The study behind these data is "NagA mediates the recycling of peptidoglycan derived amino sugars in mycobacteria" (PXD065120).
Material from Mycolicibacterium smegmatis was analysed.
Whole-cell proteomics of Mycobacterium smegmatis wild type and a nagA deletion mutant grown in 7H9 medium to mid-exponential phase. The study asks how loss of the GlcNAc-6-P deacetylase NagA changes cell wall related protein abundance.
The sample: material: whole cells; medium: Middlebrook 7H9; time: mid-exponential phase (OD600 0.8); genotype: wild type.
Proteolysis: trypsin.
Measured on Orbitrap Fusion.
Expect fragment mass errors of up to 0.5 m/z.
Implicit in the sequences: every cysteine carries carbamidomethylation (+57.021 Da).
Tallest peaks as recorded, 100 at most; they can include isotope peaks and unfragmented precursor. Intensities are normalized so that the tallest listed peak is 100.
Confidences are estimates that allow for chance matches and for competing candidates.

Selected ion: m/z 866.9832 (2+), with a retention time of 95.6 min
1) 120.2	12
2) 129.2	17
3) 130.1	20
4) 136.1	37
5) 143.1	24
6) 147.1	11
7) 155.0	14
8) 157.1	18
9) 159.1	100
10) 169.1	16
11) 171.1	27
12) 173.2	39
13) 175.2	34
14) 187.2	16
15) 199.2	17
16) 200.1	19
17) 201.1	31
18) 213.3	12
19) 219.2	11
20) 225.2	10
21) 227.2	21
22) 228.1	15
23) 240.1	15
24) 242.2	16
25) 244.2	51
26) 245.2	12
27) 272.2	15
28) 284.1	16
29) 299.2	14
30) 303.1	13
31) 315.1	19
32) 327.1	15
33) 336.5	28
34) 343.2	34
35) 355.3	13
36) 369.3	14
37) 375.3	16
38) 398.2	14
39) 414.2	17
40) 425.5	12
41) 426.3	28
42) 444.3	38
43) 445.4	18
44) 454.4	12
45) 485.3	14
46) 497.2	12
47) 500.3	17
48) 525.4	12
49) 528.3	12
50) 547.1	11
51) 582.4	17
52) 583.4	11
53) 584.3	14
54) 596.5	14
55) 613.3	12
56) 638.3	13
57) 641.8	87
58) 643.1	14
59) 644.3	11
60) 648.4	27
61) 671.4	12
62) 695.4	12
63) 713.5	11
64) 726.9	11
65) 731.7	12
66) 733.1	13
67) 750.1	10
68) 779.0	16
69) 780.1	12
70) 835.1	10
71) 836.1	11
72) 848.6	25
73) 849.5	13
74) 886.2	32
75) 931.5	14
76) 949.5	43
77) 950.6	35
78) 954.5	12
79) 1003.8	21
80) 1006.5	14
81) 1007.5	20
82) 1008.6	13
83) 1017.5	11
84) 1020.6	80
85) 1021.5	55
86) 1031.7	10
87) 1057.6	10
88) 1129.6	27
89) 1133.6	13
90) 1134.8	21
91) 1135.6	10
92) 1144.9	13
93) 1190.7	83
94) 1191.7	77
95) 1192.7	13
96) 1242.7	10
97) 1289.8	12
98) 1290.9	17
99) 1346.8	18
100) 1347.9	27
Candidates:
1. TVWGVGIATSITTASLR 99%
Modified residues: none | Formula: C77H129N21O24 | Calculated monoisotopic mass: 1731.9519 Da | Intensity explained: 38% | Protein match: 2-isopropylmalate synthase (leuA, I7GGA0) | Protein's organism: Mycolicibacterium smegmatis | Order taken from the database: T1-V2, S10-I11, T12-A14, S15-L16
Labelled peaks: imm W 159.1; y12 1190.7; y10 1020.6; y12 M+1 1191.7; y10 M+1 1021.5; y9 949.5; a2 173.2; b4 444.3; y1 175.2; b2 201.1; b4-H2O 426.3; y6 648.4; y8 848.6; y14 1346.8; b6-H2O 582.4; y3 375.3; b3-H2O 369.3; y8 M+1 849.5; y11 1133.6; y13 1289.8; b10-H2O 954.5; b7-H2O 695.4; b5-H2O 525.4; b7 713.5